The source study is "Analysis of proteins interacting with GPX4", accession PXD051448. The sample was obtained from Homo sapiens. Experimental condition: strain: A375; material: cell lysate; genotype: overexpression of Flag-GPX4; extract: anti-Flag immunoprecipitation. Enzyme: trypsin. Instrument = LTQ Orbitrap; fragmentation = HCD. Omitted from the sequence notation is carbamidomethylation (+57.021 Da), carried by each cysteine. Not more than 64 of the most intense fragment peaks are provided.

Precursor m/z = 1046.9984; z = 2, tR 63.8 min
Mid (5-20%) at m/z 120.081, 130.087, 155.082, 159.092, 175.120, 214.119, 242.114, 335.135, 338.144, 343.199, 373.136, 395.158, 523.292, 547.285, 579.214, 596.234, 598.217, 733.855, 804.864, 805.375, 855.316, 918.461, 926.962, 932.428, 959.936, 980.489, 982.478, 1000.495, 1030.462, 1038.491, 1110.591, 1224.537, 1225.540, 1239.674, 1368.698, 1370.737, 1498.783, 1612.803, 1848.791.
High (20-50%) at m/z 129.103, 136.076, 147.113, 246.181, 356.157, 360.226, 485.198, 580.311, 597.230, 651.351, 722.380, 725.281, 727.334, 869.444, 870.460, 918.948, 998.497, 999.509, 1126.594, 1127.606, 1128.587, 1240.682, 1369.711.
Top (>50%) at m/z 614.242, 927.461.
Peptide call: (-17.03)-QEPGSNEEIKEFAAGYNVK
Conf.: almost certain
Runners-up: n/a
Calculated monoisotopic mass: 2091.9749 Da
Precursor error: +3.5 ppm
Source protein: Phospholipid hydroperoxide glutathione peroxidase GPX4 (GPX4, P36969)
Species: Homo sapiens
Peak annotations: F immonium at 120.08, y1-H2O at 129.10, y1-NH3 at 130.09, Y immonium at 136.08, y1 at 147.11, internal PG at 155.08, internal NV at 214.12, internal PGS at 242.11, y2 at 246.18, internal GYN at 335.14, y3-NH3 at 343.20, internal PGSN at 356.16, y3 at 360.23, internal NEE at 373.14, b4 at 395.16, internal PGSNE at 485.20, y4 at 523.29, b6-NH3 at 579.21, y5 at 580.31, b6 at 596.23, internal PGSNEE at 614.24, y6 at 651.35, y7 at 722.38, b7 at 725.28, y8 at 869.44, y17(2+) at 926.96, y9-H2O at 980.49, y18-H2O(2+) at 982.48, y9 at 998.50, y9 iso1 at 999.51, precursor-NH3(2+) at 1038.49, y10 at 1126.59, y10 iso1 at 1127.61, b11 at 1224.54, b11 iso1 at 1225.54, y11 at 1239.67